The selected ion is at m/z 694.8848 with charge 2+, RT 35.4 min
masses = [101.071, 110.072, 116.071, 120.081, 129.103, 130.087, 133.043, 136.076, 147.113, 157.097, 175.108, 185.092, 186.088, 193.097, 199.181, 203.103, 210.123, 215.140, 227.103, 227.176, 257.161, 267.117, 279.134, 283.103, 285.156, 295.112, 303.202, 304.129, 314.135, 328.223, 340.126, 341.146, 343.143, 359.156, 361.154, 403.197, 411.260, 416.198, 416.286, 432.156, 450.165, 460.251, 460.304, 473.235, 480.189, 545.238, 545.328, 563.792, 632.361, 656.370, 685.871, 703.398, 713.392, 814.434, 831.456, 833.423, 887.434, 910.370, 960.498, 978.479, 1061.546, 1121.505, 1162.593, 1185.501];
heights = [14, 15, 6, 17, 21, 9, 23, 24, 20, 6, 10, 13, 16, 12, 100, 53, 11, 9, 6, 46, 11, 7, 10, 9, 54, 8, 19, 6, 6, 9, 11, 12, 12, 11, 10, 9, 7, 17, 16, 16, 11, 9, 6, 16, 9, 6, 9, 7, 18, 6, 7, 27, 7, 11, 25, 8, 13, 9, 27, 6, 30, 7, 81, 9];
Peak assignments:
mz,ion
147.113,y1
303.202,y3
416.286,y4
545.328,y5
632.361,y6
703.398,y7
831.456,y8
960.498,y9
1061.546,y10
1162.593,y11
227.176,b2
328.223,b3
129.103,y1-H2O
130.087,y1-NH3
814.434,y8-NH3
411.260,b4-H2O
199.181,a2
157.097,int(GV)
175.108,int(TT-CO)
185.092,int(TT-H2O)
203.103,int(TT)
215.140,int(IT)
341.146,int(TEQ-H2O)
359.156,int(TEQ)
101.071,immonium Q
Best candidate: IITTEQASEIGVK 0.99
Modified residues: none | Chemical formula: C60H105N15O22 | Theoretical neutral mass: 1387.7559 Da | Intensity explained: 57% | Cleavages seen: 10 of 12 | Source protein: 2-amino-3-ketobutyrate coenzyme A ligase, mitochondrial (LOC116306389, A0A6P8J2K4) | Protein positions: 52-64 | Precursor neutral mass: 1387.755 Da | Order not fixed by the main ion series: G11-V12

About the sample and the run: Origin (species): Actinia fragacea. Recorded for this sample: extract: SDT buffer protein extract, trypsin digest. Enzyme used for proteolysis: trypsin. Data were collected with HCD fragmentation on Q Exactive HF.